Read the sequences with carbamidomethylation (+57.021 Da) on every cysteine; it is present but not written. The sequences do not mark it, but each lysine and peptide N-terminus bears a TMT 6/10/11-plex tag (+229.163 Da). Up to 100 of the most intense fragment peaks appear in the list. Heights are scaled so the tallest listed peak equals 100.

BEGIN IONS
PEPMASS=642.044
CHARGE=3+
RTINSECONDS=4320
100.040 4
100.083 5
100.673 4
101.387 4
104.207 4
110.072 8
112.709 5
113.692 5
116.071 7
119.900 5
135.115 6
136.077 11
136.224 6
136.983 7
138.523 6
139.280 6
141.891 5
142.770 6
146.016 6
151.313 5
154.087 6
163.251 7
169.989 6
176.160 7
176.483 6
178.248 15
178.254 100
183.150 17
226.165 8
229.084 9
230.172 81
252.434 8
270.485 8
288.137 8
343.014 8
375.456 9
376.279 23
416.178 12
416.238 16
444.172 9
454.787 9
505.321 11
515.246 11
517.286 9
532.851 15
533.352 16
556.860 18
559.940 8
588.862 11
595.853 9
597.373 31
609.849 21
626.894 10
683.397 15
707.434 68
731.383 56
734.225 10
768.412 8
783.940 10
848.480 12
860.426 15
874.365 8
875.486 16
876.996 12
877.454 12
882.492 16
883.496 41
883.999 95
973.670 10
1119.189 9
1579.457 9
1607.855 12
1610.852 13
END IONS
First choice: GETVDEKPSFK
Match confidence: 0.99
Elemental formula: C78[13C]12H145N16[15N]3O26 | Calculated mass: 1923.0922 Da | Backbone bonds with an ion: 6 of 10 | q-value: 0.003 | Protein match: Abasic site processing protein (Dhaf_1080, B8FZR6) | Location: 73-83 | Order not fixed by the main ion series: G1-E2, V4-D5, P8-F10
Fragment matches:
- tag ion, 230.172
- y1, 376.279
- b2, 416.238
- b3, 517.286
- y5^2+, 532.851
- y5^2+ isotope, 533.352
- y6-NH3^2+, 588.862
- y6^2+, 597.373
- y4, 707.434
- b5, 731.383
- b6, 860.426

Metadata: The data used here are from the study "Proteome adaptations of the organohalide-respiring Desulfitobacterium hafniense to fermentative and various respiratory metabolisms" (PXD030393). The sample derives from Desulfitobacterium hafniense DCB-2. Experimental condition: strain: DCB-2; material: cells; extract: OFF-Gel peptide fraction; fraction: 03. Protein digestion was performed with trypsin. Precursors were fragmented using HCD; instrument: Orbitrap Fusion Lumos.